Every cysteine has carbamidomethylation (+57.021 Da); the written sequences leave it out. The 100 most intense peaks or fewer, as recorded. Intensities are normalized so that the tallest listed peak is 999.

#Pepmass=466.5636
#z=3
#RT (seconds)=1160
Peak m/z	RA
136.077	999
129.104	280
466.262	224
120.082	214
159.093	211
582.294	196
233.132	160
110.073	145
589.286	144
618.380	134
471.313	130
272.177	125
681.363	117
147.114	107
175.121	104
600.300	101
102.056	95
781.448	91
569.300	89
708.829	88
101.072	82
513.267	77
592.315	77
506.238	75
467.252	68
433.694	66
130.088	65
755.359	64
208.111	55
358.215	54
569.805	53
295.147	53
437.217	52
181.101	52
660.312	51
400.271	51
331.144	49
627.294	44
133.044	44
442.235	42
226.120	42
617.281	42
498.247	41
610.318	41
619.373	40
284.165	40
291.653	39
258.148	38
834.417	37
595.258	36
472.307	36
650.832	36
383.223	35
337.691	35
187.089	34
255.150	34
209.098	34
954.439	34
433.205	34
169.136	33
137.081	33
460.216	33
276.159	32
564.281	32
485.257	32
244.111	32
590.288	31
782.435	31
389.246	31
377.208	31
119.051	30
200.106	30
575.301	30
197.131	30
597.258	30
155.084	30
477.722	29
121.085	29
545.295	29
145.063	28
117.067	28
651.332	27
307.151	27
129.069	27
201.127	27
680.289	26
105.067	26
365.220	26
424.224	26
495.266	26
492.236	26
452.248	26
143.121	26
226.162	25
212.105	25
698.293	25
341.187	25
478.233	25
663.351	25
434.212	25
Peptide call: SGWLAQQEDAHR, probability 0.85
Elemental formula: C59H88N20O20 | Precursor error: +14.7 ppm | Share of listed intensity explained: 17% | Cleavages seen: 8 of 11 | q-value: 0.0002 | Precursor neutral mass: 1396.669 Da | Cleavage: one end was not made by the enzyme
Fragment annotation: 159.09: imm. W | 110.07: imm. H | 175.12: y1 | 102.06: imm. E | 101.07: imm. Q | 433.69: y7-NH3^2+ | 755.36: y6 | 295.15: y2-NH3 | 331.14: b3 | 627.29: y5 | 498.25: y4 | 383.22: y3 | 954.44: y8 | 433.21: y7-H2O^2+ | 477.72: y8^2+ | 145.06: b2 | 117.07: a2

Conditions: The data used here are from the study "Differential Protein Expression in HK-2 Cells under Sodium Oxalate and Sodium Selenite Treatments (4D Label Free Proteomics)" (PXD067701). The sample originates from Homo sapiens. Peptides were generated by digestion with trypsin. Instrument and fragmentation method: Q Exactive, HCD.